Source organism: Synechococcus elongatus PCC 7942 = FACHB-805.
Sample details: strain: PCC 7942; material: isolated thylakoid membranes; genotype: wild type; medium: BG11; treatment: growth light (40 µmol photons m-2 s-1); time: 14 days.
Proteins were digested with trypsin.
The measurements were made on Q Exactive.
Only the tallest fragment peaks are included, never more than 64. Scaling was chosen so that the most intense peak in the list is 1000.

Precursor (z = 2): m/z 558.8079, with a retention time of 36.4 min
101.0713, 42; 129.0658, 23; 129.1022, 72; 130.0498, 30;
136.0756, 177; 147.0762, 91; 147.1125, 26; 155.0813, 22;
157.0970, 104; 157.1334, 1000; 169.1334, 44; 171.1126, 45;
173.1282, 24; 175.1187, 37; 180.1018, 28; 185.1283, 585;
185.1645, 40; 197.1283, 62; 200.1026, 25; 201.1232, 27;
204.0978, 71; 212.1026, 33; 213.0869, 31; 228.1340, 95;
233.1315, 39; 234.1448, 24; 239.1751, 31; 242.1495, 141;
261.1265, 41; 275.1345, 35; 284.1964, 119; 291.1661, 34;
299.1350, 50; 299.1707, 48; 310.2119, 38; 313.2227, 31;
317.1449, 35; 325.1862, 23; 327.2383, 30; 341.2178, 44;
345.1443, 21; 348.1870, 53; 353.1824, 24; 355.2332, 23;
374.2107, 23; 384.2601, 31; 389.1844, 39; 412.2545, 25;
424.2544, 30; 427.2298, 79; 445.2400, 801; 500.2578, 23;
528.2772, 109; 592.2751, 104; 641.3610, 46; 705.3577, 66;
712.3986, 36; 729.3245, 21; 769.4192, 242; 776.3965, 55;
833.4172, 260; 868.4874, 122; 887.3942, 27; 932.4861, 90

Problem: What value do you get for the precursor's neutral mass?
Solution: 1115.601 Da [(m/z − 1.00728) × 2].

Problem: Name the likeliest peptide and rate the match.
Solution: AIVGALM(ox)PGGSK (99%)

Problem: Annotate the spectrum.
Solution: 101.0713 is int GA-CO | 129.0658 is int GA | 129.1022 is y1-H2O | 147.1125 is y1 | 155.0813 is int PG | 157.0970 is int VG | 157.1334 is a2 | 185.1283 is b2 | 212.1026 is int PGG | 228.1340 is int VGA | 233.1315 is int LM(ox)-CO | 234.1448 is y2 | 242.1495 is int GAL | 261.1265 is int LM(ox) | 284.1964 is b3 | 291.1661 is y3 | 299.1350 is int PGGS | 313.2227 is a4 | 341.2178 is b4 | 348.1870 is y4 | 353.1824 is y7++ | 384.2601 is a5 | 389.1844 is int GALM(ox) | 412.2545 is b5 | 427.2298 is y5-H2O | 445.2400 is y5 | 528.2772 is y6-CH4SO | 592.2751 is y6 | 641.3610 is y7-CH4SO | 705.3577 is y7 | 712.3986 is y8-CH4SO | 769.4192 is b8 | 776.3965 is y8 | 833.4172 is y9 | 868.4874 is y10-CH4SO | 932.4861 is y10

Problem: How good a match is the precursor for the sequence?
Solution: From the calculated m/z, 558.8077, an error of +0.3 ppm follows.